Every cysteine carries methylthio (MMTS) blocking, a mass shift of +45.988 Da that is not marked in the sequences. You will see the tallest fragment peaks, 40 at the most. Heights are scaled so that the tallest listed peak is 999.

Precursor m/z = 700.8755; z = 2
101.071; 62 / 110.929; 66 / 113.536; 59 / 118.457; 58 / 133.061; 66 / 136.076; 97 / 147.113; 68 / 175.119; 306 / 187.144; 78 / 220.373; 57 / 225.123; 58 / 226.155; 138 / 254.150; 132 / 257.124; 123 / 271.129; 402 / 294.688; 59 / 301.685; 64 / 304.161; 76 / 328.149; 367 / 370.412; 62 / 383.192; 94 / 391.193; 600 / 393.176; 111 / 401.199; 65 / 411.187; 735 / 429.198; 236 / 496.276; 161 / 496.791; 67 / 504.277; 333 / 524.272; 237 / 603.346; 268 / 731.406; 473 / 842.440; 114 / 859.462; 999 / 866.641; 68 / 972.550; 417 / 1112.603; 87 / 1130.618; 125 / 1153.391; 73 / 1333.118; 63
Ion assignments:
| m/z | ion |
|---|---|
| 175.119 | y1 +R |
| 304.161 | y2 +E |
| 391.193 | y3 +S |
| 504.277 | y4 +I |
| 603.346 | y5 +V |
| 731.406 | y6 +Q |
| 859.462 | y7 +Q |
| 972.550 | y8 +I |
| 1130.618 | y10 +GT |
| 271.129 | b2 +(+27.99)-EL |
| 328.149 | b3 +G |
| 429.198 | b4 +T |
| 842.440 | y7-NH3 |
| 1112.603 | y10-H2O |
| 411.187 | b4-H2O |
| 524.272 | b5-H2O |
| 257.124 | internal-QQ |
| 101.071 | immonium Q |
Best candidate: (+27.99)-ELGTIQQVISER 90%
Modifications: formylation on the N-terminus
Monoisotopic mass: 1399.7307 Da
Bond coverage: 10 of 11
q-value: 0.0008
Protein's organism: Mus musculus
Precursor neutral mass: 1399.736 Da
Order not shown by the fragments: E1-L2

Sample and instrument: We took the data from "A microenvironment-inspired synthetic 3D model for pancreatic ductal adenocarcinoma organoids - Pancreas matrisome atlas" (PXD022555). Source organism: Mus musculus. Conditions of this sample: strain: C57BL/6; material: pancreas; health: normal; extract: extracellular matrix proteins. enzyme=trypsin. Measurements were performed with Q Exactive HF-X as the instrument.